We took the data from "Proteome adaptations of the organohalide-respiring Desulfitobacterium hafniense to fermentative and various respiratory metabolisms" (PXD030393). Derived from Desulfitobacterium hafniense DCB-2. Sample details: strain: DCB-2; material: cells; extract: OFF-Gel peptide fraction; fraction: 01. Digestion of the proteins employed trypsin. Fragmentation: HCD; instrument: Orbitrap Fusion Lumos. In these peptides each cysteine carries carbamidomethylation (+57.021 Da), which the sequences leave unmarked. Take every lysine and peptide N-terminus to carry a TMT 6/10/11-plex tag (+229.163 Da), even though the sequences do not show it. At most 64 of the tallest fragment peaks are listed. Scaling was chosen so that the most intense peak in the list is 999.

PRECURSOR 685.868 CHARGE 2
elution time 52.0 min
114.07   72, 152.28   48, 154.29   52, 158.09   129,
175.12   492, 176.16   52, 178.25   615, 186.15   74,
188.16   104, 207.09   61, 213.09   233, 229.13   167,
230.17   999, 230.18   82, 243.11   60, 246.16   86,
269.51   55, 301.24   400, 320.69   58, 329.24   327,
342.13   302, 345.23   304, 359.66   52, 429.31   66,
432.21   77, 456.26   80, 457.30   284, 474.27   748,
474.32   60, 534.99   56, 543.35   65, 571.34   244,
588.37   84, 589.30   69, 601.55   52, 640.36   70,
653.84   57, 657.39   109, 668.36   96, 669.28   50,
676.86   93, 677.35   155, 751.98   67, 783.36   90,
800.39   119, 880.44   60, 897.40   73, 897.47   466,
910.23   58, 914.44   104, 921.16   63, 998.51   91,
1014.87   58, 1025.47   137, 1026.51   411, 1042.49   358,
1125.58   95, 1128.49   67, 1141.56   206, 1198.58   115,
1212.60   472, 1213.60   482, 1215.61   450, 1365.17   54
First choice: VQNNPDEVAR, near certain, 99%
Mods: only the fixed ones
Calculated mass: 1369.7153 Da
Share of listed intensity explained: 65%
Cleavages seen: 8 of 9
Protein match: Flagellar M-ring protein (Dhaf_4150, B8FTR6)
Location: 518-527
Taxon: Desulfitobacterium hafniense
Neutral mass: 1369.721 Da
Residues whose order the peaks leave open: N4-P5
Peak identities:
114.07   72 ?, 152.28   48 ?, 154.29   52 ?, 158.09   129 y1-17,
175.12   492 y1, 176.16   52 ?, 178.25   615 ?, 186.15   74 ?,
188.16   104 ?, 207.09   61 ?, 213.09   233 int(PD), 229.13   167 y2-17,
230.17   999 tag ion, 230.18   82 ?, 243.11   60 int(QN), 246.16   86 y2,
269.51   55 ?, 301.24   400 a1, 320.69   58 ?, 329.24   327 b1,
342.13   302 int(PDE), 345.23   304 y3, 359.66   52 ?, 429.31   66 a2,
432.21   77 ?, 456.26   80 y4-18, 457.30   284 b2, 474.27   748 y4,
474.32   60 ?, 534.99   56 ?, 543.35   65 a3, 571.34   244 b3,
588.37   84 ?, 589.30   69 y5, 601.55   52 ?, 640.36   70 ?,
653.84   57 ?, 657.39   109 ?, 668.36   96 b4-17, 669.28   50 ?,
676.86   93 precursor-18(2+), 677.35   155 precursor-17(2+), 751.98   67 ?, 783.36   90 y7-17,
800.39   119 y7, 880.44   60 b6-17, 897.40   73 y8-17, 897.47   466 b6,
910.23   58 ?, 914.44   104 y8, 921.16   63 ?, 998.51   91 a7,
1014.87   58 ?, 1025.47   137 y9-17, 1026.51   411 b7, 1042.49   358 y9,
1125.58   95 b8, 1128.49   67 ?, 1141.56   206 ?, 1198.58   115 ?,
1212.60   472 ?, 1213.60   482 ?, 1215.61   450 ?, 1365.17   54 ?